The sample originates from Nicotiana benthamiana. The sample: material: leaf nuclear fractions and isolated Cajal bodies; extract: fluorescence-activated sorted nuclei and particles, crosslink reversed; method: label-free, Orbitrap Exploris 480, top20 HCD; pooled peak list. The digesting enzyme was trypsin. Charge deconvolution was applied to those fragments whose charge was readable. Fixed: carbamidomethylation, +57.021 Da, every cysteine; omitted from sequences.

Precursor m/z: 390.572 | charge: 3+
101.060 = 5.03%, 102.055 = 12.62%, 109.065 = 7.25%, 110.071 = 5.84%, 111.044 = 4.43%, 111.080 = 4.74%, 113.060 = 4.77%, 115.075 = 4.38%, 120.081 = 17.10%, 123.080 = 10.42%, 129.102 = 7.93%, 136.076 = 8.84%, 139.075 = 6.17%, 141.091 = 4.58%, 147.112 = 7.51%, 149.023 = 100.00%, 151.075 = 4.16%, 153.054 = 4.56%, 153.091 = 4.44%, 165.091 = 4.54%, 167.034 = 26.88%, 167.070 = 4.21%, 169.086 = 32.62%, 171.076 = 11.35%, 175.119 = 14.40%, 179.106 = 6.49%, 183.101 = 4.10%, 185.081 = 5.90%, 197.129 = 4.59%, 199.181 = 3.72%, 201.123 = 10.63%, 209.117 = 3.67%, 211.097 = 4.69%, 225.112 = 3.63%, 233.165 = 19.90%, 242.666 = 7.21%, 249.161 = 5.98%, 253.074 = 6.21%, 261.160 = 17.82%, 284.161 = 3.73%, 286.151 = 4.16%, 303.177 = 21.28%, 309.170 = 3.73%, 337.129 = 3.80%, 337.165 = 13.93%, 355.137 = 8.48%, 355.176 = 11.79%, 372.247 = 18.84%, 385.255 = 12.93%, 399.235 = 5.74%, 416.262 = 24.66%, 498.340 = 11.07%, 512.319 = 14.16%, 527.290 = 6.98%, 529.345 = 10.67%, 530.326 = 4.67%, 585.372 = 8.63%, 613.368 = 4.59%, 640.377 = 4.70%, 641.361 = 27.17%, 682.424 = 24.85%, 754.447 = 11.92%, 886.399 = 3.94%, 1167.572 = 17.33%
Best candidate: LRELELIQR (confidence 0.99)
Elemental formula: C51H92N16O15
Calculated mass: 1168.6928 Da
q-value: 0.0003
Explained peaks: 102.055 (immonium E), 175.119 (y1), 286.151 (y2-NH3), 303.177 (y2), 399.235 (b3), 416.262 (y3), 512.319 (b4), 529.345 (y4), 613.368 (a5), 640.377 (y5-H2O), 641.361 (b5), 754.447 (b6)